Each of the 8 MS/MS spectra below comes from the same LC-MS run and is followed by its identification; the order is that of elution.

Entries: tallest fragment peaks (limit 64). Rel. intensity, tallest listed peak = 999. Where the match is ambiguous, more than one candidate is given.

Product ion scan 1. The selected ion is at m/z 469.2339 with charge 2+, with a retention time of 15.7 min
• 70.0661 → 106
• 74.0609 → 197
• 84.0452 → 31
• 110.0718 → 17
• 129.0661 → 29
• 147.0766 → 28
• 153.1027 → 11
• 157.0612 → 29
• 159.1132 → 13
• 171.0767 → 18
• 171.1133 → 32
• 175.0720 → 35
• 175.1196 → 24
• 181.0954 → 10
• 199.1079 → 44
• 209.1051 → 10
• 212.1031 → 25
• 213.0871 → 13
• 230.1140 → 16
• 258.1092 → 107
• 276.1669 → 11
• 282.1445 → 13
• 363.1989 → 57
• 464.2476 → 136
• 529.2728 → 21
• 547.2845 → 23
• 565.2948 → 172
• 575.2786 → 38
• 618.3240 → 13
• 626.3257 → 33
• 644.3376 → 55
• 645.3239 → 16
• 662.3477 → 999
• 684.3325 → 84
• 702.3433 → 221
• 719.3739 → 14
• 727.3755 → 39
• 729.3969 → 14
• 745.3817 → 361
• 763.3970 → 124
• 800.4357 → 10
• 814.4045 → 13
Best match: SSTPTTSTR 99%
PTMs: none; Taxon: Homo sapiens
Fragment assignments: immonium P = 70.07; immonium T = 74.06; a2 = 147.08; b2-H2O = 157.06; int(TP-CO) = 171.11; b2 = 175.07; y1 = 175.12; int(TP) = 199.11; b3-H2O = 258.11; y2 = 276.17; y3 = 363.20; y4 = 464.25; y5-H2O = 547.28; y5 = 565.29; y6-H2O = 644.34; y6-NH3 = 645.32; y6 = 662.35; y7-H2O = 745.38; y7 = 763.40

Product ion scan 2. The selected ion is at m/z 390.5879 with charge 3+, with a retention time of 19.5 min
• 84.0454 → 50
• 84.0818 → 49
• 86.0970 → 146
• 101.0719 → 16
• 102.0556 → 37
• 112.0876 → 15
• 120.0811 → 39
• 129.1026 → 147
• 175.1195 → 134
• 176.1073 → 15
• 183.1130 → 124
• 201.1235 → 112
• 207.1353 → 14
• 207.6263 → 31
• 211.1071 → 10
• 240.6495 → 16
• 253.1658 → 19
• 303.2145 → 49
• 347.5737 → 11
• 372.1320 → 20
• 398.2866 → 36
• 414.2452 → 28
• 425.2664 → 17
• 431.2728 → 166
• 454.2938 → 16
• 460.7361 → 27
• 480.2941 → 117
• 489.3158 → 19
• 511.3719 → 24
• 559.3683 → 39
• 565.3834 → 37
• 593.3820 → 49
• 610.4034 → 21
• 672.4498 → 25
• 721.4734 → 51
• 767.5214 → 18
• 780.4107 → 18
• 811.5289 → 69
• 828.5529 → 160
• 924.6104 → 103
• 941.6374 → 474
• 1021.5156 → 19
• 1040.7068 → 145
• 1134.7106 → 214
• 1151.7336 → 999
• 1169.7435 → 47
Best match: EVIRLKQKR 99%
PTMs: none
Fragment assignments: immonium E-H2O = 84.05; immonium K-NH3 = 84.08; immonium L/I = 86.10; immonium Q = 101.07; a1 = 102.06; immonium R-NH3 = 112.09; y1 = 175.12; a2 = 201.12; y3-NH3^2 = 207.63; b2-H2O = 211.11; b4-H2O^2 = 240.65; y2 = 303.21; y8^3 = 347.57; int(RLK) = 398.29; y3-NH3 = 414.25; b7-H2O^2 = 425.27; y3 = 431.27; b4-H2O = 480.29; b8-H2O^2 = 489.32; int(IRLK) = 511.37; y4 = 559.37; b5-H2O = 593.38; y5 = 672.45; b6-H2O = 721.47; y6-NH3 = 811.53; y6 = 828.55; y7-NH3 = 924.61; y7 = 941.64; y8 = 1040.71; precursor = 1169.74

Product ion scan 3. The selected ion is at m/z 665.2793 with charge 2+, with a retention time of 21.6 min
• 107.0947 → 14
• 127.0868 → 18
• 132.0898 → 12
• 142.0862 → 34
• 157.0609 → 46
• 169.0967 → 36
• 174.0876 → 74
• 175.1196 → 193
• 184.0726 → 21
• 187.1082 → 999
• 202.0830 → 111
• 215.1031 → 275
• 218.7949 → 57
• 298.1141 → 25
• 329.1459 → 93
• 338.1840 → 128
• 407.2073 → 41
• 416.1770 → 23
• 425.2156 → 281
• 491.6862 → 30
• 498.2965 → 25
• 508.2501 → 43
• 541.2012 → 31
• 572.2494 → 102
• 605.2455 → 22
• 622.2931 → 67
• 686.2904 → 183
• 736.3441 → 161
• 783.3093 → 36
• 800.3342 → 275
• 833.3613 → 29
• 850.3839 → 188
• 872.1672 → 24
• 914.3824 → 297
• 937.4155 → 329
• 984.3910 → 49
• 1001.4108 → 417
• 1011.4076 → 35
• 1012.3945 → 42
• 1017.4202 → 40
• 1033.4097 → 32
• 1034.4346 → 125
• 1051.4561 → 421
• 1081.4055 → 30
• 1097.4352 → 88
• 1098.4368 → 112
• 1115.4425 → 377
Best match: DVNSNNNM[Oxidation]SYR 99%
PTMs: oxidation on M8; Taxon: Homo sapiens
Fragment assignments: int(NS-CO) = 174.09; y1 = 175.12; int(NS-H2O) = 184.07; a2 = 187.11; int(NS) = 202.08; b2 = 215.10; b3 = 329.15; y2 = 338.18; y3-H2O = 407.21; b4 = 416.18; y3 = 425.22; y4-CH4SO = 508.25; y4 = 572.25; y5-CH4SO = 622.29; y5 = 686.29; y6-NH3 = 783.31; y6 = 800.33; y7-CH4SO = 850.38; y7 = 914.38; y8-CH4SO = 937.42; y8-NH3 = 984.39; y8 = 1001.41; y9-CH4SO = 1051.46; y9-H2O = 1097.44; y9-NH3 = 1098.44; y9 = 1115.44

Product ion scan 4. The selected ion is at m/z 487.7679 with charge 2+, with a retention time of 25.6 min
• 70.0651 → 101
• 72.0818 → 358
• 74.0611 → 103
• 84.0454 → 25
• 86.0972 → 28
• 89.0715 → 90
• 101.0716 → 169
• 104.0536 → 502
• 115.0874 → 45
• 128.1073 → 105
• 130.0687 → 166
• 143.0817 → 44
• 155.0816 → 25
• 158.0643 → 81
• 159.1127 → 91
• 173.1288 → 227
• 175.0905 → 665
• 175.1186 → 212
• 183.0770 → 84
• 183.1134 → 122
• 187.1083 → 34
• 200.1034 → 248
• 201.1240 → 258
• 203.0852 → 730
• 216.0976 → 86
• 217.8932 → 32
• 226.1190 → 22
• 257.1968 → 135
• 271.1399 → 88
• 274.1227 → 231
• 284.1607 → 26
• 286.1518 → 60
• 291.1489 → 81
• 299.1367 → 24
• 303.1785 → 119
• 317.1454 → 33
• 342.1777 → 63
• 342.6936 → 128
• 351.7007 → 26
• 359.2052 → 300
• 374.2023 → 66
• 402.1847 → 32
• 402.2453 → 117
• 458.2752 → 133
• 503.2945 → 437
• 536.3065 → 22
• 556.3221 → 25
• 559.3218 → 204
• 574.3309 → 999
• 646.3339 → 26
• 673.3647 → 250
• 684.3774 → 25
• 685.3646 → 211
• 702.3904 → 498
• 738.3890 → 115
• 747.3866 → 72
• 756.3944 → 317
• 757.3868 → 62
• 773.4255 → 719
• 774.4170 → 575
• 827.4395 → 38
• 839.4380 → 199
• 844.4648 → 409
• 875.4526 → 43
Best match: VTTNTVPSR 99%
PTMs: none; Taxon: Homo sapiens
Fragment assignments: immonium P = 70.07; immonium V = 72.08; immonium T = 74.06; a2 = 173.13; y1 = 175.12; b2-H2O = 183.11; b2 = 201.12; b3-H2O = 284.16; int(TTN-H2O) = 299.14; int(TTN) = 317.15; y3-NH3 = 342.18; y3 = 359.21; y4 = 458.28; y5 = 559.32; y6 = 673.36; y7-H2O = 756.39; y7-NH3 = 757.39; y7 = 774.42; y8 = 875.45

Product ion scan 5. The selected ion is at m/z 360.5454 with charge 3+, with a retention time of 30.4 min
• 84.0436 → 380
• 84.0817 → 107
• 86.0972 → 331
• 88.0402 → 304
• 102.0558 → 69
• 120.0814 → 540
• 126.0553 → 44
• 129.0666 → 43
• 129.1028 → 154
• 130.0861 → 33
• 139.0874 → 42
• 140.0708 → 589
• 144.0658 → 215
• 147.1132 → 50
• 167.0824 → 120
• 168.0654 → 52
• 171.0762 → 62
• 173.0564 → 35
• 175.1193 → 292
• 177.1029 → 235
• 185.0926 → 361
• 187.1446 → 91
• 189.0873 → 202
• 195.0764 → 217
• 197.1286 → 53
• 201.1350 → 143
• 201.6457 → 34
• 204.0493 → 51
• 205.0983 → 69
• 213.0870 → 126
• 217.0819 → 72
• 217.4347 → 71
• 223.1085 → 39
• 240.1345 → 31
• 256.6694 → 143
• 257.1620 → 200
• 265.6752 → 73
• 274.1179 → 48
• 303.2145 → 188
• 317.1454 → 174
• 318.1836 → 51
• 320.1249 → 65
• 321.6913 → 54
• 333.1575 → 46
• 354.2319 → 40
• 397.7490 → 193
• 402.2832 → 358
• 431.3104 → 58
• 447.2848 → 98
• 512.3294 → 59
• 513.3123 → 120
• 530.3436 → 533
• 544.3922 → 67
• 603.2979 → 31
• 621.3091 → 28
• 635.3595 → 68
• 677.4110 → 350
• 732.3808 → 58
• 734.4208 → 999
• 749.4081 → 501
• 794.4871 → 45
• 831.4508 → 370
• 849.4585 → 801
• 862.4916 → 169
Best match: DAVSYIKKR 90%
PTMs: none; Taxon: Homo sapiens
Fragment assignments: immonium K-NH3 = 84.08; immonium L/I = 86.10; a1 = 88.04; y1 = 175.12; y2 = 303.21; y5^2 = 354.23; y6^2 = 397.75; y3 = 431.31; y7^2 = 447.28; y4 = 544.39; y6 = 794.49
Looks chimeric with: ETDGFQVKR, charge 3, m/z 360.52; its peaks: y3 = 402.28; y4 = 530.34; y5 = 677.41; y7 = 849.46

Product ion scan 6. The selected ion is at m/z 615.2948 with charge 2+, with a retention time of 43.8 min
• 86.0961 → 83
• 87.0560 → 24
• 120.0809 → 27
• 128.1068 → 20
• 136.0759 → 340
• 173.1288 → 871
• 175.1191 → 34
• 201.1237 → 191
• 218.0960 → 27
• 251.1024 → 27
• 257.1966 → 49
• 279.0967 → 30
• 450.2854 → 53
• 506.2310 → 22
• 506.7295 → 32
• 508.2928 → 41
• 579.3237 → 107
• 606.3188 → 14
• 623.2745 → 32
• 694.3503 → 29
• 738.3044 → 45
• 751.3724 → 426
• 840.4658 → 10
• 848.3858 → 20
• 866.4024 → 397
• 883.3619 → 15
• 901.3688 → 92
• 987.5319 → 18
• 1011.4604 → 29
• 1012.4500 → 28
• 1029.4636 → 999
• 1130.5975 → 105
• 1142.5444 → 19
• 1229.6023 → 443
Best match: SIYDGDEFRK 99%
PTMs: none; Taxon: Homo sapiens
Fragment assignments: immonium L/I = 86.10; immonium F = 120.08; immonium Y = 136.08; a2 = 173.13; b2 = 201.12; int(YD-CO) = 251.10; int(YD) = 279.10; y3 = 450.29; y8-H2O^2 = 506.23; y4 = 579.32; y5 = 694.35; y6 = 751.37; y7-H2O = 848.39; y7 = 866.40; y8-H2O = 1011.46; y8 = 1029.46; y9 = 1142.54

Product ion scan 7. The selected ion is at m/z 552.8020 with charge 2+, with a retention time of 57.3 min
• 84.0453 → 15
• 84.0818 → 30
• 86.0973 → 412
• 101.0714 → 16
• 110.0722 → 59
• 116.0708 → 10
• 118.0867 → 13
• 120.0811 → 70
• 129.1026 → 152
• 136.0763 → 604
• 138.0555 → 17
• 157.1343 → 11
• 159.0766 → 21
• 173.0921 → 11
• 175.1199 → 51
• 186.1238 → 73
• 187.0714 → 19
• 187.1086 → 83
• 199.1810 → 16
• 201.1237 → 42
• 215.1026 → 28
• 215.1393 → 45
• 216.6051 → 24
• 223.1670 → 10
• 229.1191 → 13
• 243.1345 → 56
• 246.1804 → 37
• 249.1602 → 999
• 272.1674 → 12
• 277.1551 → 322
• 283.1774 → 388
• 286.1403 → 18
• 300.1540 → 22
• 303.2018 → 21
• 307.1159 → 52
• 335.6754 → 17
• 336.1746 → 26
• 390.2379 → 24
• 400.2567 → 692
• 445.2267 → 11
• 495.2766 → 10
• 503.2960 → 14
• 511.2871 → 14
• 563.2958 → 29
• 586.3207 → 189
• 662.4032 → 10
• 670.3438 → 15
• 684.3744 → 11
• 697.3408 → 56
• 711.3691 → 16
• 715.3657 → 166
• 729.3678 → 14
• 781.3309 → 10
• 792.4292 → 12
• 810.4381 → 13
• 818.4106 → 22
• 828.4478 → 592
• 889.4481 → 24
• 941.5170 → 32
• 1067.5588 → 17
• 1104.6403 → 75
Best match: YILEGEPGKV 99%
PTMs: none; Taxon: Homo sapiens
Fragment assignments: immonium E-H2O = 84.05; immonium K-NH3 = 84.08; immonium L/I = 86.10; y1 = 118.09; immonium Y = 136.08; int(EG-CO) = 159.08; int(GK) = 186.12; int(EG) = 187.07; int(LE-CO) = 215.14; int(LE) = 243.13; y2 = 246.18; a2 = 249.16; b2 = 277.16; int(PGK) = 283.18; int(LEG) = 300.15; y3 = 303.20; b3 = 390.24; y4 = 400.26; y5-H2O = 511.29; y6 = 586.32; y7-H2O = 697.34; y7 = 715.37; y8-H2O = 810.44; y8 = 828.45; y9 = 941.52

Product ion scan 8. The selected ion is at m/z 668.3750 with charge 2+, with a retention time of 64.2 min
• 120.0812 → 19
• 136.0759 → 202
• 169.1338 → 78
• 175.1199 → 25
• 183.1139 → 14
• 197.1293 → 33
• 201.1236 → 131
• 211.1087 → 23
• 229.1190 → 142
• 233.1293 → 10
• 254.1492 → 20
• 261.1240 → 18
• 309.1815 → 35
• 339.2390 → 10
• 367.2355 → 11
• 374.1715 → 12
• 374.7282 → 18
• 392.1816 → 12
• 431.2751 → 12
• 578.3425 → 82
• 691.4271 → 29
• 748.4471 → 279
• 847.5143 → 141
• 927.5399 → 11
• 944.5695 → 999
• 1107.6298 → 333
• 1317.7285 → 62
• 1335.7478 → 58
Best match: EVYPVGIFQKR 99%
PTMs: none; Taxon: Homo sapiens
Fragment assignments: immonium F = 120.08; immonium Y = 136.08; int(PV-CO) = 169.13; y1 = 175.12; int(PV) = 197.13; a2 = 201.12; b2-H2O = 211.11; b2 = 229.12; int(YP-CO) = 233.13; int(PVG) = 254.15; int(YP) = 261.12; int(PVGI) = 367.24; b3-H2O = 374.17; y6^2 = 374.73; b3 = 392.18; y3 = 431.28; y4 = 578.34; y5 = 691.43; y6 = 748.45; y7 = 847.51; y8-NH3 = 927.54; y8 = 944.57; y9 = 1107.63; precursor = 1335.75

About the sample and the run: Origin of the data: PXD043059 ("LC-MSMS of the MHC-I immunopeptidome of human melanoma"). Source organism: Homo sapiens. Recorded for this sample: extract: MHC class I immunoprecipitated peptides. Undigested sample; no protease applied. Instrument: orbitrap.